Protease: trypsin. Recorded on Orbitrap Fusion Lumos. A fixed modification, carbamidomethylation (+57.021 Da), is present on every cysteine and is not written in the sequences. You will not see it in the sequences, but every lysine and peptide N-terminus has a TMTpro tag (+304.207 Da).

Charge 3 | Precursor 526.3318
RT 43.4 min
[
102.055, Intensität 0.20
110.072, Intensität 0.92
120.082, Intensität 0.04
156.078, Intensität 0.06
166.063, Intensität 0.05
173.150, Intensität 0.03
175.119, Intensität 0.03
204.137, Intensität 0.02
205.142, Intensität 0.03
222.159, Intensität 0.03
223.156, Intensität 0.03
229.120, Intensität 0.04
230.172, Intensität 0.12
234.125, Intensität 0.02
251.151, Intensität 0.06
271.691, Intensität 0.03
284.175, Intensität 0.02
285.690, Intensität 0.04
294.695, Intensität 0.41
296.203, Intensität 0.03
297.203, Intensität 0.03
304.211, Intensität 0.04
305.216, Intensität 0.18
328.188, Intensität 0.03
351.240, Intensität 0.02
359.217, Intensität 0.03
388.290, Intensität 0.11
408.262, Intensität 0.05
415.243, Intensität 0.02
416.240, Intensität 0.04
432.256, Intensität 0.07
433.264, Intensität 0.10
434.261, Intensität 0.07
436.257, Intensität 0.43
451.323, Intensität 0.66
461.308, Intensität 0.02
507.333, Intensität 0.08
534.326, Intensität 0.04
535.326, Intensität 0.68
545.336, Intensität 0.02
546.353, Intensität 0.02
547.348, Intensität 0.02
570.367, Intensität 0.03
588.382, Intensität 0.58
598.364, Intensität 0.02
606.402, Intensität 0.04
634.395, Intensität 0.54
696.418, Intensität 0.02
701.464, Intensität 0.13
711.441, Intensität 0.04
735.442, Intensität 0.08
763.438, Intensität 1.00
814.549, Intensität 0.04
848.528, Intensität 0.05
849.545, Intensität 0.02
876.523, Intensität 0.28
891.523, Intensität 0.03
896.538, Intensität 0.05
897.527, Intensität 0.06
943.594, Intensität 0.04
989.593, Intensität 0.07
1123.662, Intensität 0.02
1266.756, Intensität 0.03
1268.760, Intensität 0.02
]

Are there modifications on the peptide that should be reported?
Nope.

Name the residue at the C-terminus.
Lysine, written K.

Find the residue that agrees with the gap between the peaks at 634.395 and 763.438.
Taking the difference yields 129.043, in agreement with glutamate (E), residue mass 129.043.

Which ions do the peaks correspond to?
y1 451.323 | y2 588.382 | y2^2 294.695 | y3 701.464 | y3^2 351.240 | y4 814.549 | y5 943.594 | b1 436.257 | b2 535.326 | b3 634.395 | b4 763.438 | b5 876.523 | y2-H2O 570.367 | a1 408.262 | a2 507.333 | a3 606.402 | a4 735.442 | a5 848.528 | internal LH-CO 223.156 | internal VE 229.120 | internal LH 251.151 | internal VVE 328.188 | immonium E 102.055 | immonium H 110.072 | cleaved tag 305.216

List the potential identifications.
MVVELLHK, 0.99